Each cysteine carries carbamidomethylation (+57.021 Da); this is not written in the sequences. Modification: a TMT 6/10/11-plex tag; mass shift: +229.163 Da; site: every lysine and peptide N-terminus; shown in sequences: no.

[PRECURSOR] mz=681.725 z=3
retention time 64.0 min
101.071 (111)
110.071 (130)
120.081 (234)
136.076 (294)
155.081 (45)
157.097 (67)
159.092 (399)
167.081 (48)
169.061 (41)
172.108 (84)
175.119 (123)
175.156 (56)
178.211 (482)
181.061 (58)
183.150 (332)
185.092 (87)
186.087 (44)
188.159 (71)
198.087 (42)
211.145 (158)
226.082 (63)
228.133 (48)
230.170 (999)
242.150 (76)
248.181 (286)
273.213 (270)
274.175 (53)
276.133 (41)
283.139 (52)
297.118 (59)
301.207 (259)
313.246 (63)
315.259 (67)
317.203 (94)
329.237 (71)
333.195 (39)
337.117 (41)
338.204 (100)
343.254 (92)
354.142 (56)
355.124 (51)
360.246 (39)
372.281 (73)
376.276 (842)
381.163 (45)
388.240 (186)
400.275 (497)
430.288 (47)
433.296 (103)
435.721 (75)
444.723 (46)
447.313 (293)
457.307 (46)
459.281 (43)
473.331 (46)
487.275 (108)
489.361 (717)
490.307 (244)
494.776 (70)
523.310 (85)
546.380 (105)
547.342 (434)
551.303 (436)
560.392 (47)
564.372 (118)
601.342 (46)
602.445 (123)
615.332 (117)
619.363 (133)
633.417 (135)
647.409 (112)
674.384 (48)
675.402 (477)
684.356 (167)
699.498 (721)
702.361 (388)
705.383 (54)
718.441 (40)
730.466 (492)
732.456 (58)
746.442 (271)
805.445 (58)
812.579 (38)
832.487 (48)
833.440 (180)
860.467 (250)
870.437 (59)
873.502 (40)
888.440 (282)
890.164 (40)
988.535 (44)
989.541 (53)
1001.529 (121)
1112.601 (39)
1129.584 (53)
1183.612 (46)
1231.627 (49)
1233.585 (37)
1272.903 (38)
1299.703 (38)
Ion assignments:
  101.071 immonium Q
  159.092 immonium W
  230.170 whole tag
  273.213 a1
  301.207 b1
  376.276 y1
  430.288 y2-NH3
  447.313 y2
  459.281 a3
  487.275 b3
  546.380 y3
  615.332 b4
  633.417 y4
  684.356 b5-H2O
  702.361 b5
  730.466 y5
  870.437 b6-H2O
  888.440 b6
  1001.529 b7
  1129.584 b8
Assignment: AGEQSWIQALPSVAK 99%
Mods: only the fixed ones | Monoisotopic mass: 2042.1566 Da | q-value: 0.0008 | From protein: D-glutamate cyclase, mitochondrial (Dglucy, Q8BH86) | Taxon: Mus musculus | Precursor neutral mass: 2042.153 Da

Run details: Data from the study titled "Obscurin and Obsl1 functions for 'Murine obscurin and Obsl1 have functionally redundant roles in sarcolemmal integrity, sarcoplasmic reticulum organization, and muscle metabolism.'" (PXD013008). The sample material stems from Mus musculus. Experimental condition: run type: fraction series; material: soleus muscle. Digestion: trypsin. The instrument in this experiment was LTQ Orbitrap Elite; ions were fragmented by HCD.